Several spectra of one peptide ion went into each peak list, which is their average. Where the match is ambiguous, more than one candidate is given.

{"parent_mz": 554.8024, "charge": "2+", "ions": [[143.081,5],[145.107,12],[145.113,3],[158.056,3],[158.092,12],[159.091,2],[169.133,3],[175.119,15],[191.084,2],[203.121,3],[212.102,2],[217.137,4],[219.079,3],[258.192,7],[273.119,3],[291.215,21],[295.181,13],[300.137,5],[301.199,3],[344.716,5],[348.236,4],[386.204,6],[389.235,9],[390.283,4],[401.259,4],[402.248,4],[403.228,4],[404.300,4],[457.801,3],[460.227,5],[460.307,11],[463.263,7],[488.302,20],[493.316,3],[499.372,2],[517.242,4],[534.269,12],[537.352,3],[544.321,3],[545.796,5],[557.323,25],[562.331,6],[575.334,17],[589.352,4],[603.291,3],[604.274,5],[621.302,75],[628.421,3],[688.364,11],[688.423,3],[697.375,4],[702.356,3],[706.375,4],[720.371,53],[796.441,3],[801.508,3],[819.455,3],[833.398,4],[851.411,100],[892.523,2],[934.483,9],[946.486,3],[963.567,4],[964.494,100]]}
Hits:
1. [iTRAQ4plex]-LMVSMLDR 0.99
Modified residues: an iTRAQ 4-plex tag on the N-terminus
Formula: C44[13C]3H85N12[15N]O13S2
Share of listed intensity explained: 63%
Ion assignments: {"y1+": 175.119, "y3+": 403.228, "y4+": 534.269, "y5+": 621.302, "y6+": 720.371, "y7+": 851.411, "b1+": 258.192, "b2+": 389.235, "b3+": 488.302, "b4+": 575.334, "b5+": 706.375, "b6+": 819.455, "b7+": 934.483, "y1-NH3+": 158.092, "y2-NH3+": 273.119, "y3-NH3+": 386.204, "y4-NH3+": 517.242, "y5-H2O+": 603.291, "y5-NH3+": 604.274, "y6-H2O+": 702.356, "y7-H2O+": 833.398, "b4-H2O+": 557.323, "b5-H2O+": 688.364, "a3+": 460.307, "p-H2O++": 545.796, "internal-SM-CO": 191.084, "internal-SM": 219.079, "tag ion": 145.107}

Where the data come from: In terms of species, the sample is from Plasmodium falciparum. MS/MS fragmentation: HCD.